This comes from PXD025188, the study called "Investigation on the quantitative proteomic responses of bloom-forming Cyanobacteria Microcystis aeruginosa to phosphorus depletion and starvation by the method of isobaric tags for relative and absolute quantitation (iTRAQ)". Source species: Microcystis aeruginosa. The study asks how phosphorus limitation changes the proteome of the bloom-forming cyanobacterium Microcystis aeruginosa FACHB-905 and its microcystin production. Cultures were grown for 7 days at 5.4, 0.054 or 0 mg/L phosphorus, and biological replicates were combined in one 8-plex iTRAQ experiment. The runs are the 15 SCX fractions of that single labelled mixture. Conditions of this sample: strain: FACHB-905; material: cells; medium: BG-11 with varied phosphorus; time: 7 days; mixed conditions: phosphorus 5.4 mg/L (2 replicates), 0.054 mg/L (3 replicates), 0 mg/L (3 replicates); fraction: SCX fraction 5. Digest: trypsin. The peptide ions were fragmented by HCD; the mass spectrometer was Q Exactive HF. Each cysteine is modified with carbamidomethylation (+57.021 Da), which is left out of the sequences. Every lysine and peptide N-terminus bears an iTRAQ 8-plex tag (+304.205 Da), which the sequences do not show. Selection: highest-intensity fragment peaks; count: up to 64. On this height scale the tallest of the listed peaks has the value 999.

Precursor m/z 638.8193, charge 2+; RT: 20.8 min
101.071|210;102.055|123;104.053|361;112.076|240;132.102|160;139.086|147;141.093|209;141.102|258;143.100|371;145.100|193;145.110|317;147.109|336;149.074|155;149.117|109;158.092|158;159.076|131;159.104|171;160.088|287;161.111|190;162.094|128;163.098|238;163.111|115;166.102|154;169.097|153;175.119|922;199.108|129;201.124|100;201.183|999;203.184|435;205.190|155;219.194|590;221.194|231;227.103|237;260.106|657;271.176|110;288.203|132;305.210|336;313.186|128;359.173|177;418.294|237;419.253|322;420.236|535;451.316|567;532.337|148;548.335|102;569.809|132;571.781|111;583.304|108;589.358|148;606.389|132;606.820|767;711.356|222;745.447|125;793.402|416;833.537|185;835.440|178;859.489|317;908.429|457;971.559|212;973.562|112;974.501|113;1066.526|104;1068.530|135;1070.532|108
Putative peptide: DYQM(ox)MLR
Confidence: 70%
Competing matches: DYQMM(ox)LR (25%)
Observed mass: 1275.624 Da
Identified fragments for the first candidate:
175.12	y1 +R
288.20	y2 +L
420.24	b1 +D
583.30	b2 +Y
711.36	b3 +Q
158.09	y1-NH3
271.18	y2-NH3
793.40	y6-CH4SO
606.82	p-CH4SO^2
101.07	imm(Q)
104.05	imm(M)
305.21	cleaved tag